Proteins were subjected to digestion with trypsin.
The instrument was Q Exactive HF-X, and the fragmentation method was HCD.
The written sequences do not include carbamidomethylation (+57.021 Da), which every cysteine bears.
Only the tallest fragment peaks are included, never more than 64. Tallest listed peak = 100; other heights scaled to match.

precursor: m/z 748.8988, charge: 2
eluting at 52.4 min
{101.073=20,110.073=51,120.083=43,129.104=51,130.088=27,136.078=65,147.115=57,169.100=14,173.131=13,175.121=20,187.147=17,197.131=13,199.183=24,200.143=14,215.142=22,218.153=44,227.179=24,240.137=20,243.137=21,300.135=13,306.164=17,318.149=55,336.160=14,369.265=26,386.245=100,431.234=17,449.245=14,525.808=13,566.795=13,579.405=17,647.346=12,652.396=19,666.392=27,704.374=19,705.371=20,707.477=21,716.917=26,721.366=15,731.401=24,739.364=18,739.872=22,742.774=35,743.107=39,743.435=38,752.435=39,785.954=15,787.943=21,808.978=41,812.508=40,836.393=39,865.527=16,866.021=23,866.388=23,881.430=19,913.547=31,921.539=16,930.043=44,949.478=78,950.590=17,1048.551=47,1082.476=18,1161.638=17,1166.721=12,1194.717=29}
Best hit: FSTLVLDESQMVK
Probability: 0.99
Lower-ranked matches: none
Mods: none; Chemical formula: C66H109N15O22S; Precursor error: +15.9 ppm; Share of listed intensity explained: 28%; Backbone bonds with an ion: 6 of 12; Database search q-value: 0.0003; Source protein: SNF2 helicase associated domain-containing protein (RAK27_05720, A0AAW9JRB4); Position in protein: 739-751; Species: Carnobacterium maltaromaticum; Stretches of unproven order: F1-T3, E8-V12
Fragment matches:
imm Q 101.073
imm F 120.083
y1-H2O+ 129.104
y1-NH3+ 130.088
y1+ 147.115
b3-H2O+ 318.149
b3+ 336.160
b4-H2O+ 431.234
b4+ 449.245
y6+ 721.366
y7+ 836.393
y8+ 949.478
y9+ 1048.551
y10+ 1161.638
Probably co-isolated: RVIPLQVSGPFHTALLEPAAK, 3+, precursor 748.78. Ions: y2+ 218.153, b3+ 369.265, y4+ 386.245, b5+ 579.405, y9+ 913.547, b9+ 950.590, b11+ 1194.717